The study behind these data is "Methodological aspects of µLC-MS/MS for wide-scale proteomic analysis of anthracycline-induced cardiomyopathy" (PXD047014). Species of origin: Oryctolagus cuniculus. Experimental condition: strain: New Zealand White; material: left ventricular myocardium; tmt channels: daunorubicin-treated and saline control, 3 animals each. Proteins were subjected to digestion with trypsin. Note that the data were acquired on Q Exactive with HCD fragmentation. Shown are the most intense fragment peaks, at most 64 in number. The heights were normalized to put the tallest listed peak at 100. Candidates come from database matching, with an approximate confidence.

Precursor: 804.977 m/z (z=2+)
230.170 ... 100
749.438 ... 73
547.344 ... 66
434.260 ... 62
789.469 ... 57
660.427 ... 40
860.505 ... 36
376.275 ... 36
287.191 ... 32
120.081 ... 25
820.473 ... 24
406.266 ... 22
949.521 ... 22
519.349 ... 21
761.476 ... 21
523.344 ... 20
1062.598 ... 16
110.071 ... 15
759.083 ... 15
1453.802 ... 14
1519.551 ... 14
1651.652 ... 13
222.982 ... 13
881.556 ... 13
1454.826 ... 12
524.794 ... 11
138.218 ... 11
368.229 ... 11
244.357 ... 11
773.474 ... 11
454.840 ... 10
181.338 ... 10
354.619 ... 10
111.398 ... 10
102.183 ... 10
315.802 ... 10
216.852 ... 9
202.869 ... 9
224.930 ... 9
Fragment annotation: y1 376.275, y2 523.344, y4 749.438, y5 820.473, y6 949.521, y7 1062.598, b1 287.191, b2 434.260, b3 547.344, b4 660.427, b5 789.469, b6 860.505, a2 406.266, a3 519.349, a5 761.476, F immonium 120.081, cleaved tag 230.170
Peptide call: [TMT6plex]-GFLLEAPEFK[TMT6plex]
Estimated probability: 99%
Modifications: a TMT 6/10/11-plex tag on the N-terminus and a TMT 6/10/11-plex tag on K10; Theoretical neutral mass: 1607.9329 Da; Bonds covered: 8 of 9; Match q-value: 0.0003; Protein's organism: Oryctolagus cuniculus